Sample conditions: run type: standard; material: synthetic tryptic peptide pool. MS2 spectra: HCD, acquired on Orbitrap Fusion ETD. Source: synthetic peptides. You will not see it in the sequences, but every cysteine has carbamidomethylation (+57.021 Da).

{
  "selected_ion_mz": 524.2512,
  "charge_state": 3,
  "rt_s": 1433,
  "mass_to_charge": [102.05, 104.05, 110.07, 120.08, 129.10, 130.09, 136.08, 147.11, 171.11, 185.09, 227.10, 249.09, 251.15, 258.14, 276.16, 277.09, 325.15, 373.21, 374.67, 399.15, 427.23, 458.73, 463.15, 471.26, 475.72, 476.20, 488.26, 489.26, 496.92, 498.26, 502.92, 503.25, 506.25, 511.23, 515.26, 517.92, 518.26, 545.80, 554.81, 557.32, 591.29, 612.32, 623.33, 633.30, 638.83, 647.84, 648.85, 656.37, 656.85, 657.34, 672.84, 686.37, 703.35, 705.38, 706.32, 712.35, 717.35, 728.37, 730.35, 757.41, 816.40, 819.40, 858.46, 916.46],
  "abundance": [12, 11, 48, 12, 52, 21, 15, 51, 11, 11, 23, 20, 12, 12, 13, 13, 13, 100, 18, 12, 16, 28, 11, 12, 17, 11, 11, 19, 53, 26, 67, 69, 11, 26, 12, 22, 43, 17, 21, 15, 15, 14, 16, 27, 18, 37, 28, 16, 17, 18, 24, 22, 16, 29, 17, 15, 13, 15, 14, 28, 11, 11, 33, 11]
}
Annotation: 102.05: immonium E | 104.05: immonium M | 110.07: immonium H | 129.10: y1-H2O | 130.09: y1-NH3 | 147.11: y1 | 227.10: internal PE | 249.09: a2 | 251.15: internal IH | 258.14: y2-H2O | 276.16: y2 | 277.09: b2 | 373.21: y3 | 399.15: b4-CH4SO | 463.15: b4 | 489.26: y9-H2O²⁺ | 498.26: y9²⁺ | 502.92: prec-CH4SO³⁺ | 503.25: prec-CH4SO³⁺ iso1 | 545.80: y10-H2O²⁺ | 554.81: y10²⁺ | 557.32: y5 | 612.32: y11²⁺ | 638.83: y12-H2O²⁺ | 647.84: y12²⁺ | 686.37: y6 | 703.35: y13-H2O²⁺ | 712.35: y13²⁺ | 757.41: y7 | 858.46: y8
Peptide call: M(+15.99)EADIHTAEALPEK
Estimated probability: 99%
PTMs: oxidation on M1 | Chemical formula: C66H107N17O25S | Matched intensity: 57% | Backbone bonds with an ion: 12 of 13 | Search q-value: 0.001 | Neutral mass: 1569.732 Da | Order not fixed by the main ion series: A10-L11